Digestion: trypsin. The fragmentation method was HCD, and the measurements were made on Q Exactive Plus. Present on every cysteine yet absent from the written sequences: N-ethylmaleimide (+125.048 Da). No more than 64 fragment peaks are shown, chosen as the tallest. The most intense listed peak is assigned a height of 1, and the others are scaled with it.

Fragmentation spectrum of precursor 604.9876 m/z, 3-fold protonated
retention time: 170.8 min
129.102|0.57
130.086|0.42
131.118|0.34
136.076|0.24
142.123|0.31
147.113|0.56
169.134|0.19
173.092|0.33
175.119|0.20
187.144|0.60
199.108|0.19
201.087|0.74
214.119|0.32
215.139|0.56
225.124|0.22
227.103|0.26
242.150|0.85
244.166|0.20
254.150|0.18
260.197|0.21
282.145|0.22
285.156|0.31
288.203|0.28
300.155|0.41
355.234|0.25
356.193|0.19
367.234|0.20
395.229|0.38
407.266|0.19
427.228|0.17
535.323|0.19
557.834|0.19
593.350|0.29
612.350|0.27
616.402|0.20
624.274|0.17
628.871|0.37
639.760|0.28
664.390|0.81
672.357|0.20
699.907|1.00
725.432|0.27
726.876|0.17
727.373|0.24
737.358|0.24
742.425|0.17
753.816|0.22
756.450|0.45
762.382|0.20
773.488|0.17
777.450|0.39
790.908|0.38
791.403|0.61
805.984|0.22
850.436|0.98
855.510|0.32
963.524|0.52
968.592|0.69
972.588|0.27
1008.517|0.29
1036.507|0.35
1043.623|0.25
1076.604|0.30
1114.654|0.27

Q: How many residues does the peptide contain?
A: 15 amino acid residues.

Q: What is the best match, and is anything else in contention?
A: LTQQHELGEIEQFLK, very high, 99%

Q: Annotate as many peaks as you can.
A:
y1-H2O 129.102
y1-NH3 130.086
y1 147.113
a2 187.144
b2 215.139
y2 260.197
y3 407.266
y4 535.323
y12-H2O(2+) 726.876
y12-NH3(2+) 727.373
b6 737.358
y6 777.450
y13-H2O(2+) 790.908
y13-NH3(2+) 791.403
b7 850.436
y8 963.524
a9 1008.517
b9 1036.507
y9 1076.604
Probably co-isolated: EAVLAAAAAAAQAALDKKK (3+, m/z 604.35): b2 201.087, b3 300.155, y7 773.488, y9 972.588, y10 1043.623, y11 1114.654